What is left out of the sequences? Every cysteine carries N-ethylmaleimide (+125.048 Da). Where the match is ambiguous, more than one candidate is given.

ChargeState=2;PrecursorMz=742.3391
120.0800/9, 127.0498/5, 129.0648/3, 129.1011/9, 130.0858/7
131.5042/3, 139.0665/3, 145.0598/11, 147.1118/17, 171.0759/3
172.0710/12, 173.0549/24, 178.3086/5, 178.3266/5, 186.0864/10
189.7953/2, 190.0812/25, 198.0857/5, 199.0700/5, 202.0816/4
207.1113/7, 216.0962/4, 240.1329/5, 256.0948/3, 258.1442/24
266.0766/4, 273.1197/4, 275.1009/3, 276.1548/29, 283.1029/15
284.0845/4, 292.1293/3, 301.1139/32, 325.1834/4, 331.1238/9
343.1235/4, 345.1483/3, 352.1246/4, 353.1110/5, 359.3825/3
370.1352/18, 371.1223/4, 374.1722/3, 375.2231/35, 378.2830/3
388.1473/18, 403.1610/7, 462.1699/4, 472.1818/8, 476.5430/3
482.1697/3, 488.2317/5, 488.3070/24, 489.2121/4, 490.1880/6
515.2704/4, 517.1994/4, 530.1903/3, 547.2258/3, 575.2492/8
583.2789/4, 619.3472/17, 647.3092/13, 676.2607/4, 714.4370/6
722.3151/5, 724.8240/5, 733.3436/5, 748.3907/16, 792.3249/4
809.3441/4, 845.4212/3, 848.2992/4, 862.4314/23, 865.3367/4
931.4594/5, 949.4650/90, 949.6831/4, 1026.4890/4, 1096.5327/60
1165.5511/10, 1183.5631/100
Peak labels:
m/z 120.0800: imm F
m/z 129.1011: y1-18
m/z 130.0858: y1-17
m/z 145.0598: a2
m/z 147.1118: y1
m/z 173.0549: b2
m/z 186.0864: int GQ
m/z 198.0857: int QS-18
m/z 202.0816: int SN
m/z 216.0962: int QS
m/z 258.1442: y2-18
m/z 273.1197: a3
m/z 276.1548: y2
m/z 283.1029: b3-18
m/z 284.0845: b3-17
m/z 301.1139: b3
m/z 331.1238: int SNE
m/z 370.1352: b4-18
m/z 371.1223: b4-17
m/z 374.1722: int EML
m/z 375.2231: y3
m/z 388.1473: b4
m/z 488.3070: y4
m/z 517.1994: b5-18
m/z 583.2789: y10-18(2+)
m/z 619.3472: y5
m/z 647.3092: y11-18(2+)
m/z 748.3907: y6
m/z 848.2992: b8-17
m/z 862.4314: y7
m/z 865.3367: b8
m/z 931.4594: y8-18
m/z 949.4650: y8
m/z 1096.5327: y9
m/z 1165.5511: y10-18
m/z 1183.5631: y10
Best hit: DGQSFSNEMLVEK
Confidence in the match: confident, 99%
Close rivals: -
Modified residues: none | Mass error: -1.6 ppm | Observed mass: 1482.664 Da | Order not fixed by the main ion series: D1-G2

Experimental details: The study's record names Yarrowia lipolytica and Rhodotorula toruloides. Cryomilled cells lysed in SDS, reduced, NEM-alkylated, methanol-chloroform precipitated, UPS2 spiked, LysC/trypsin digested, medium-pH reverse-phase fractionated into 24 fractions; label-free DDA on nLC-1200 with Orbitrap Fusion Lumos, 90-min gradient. Recorded for this sample: strain: IFO0880; material: cells; method: label-free data-dependent acquisition, Orbitrap Fusion Lumos. Cleavage enzyme: trypsin. Precursors were fragmented using HCD.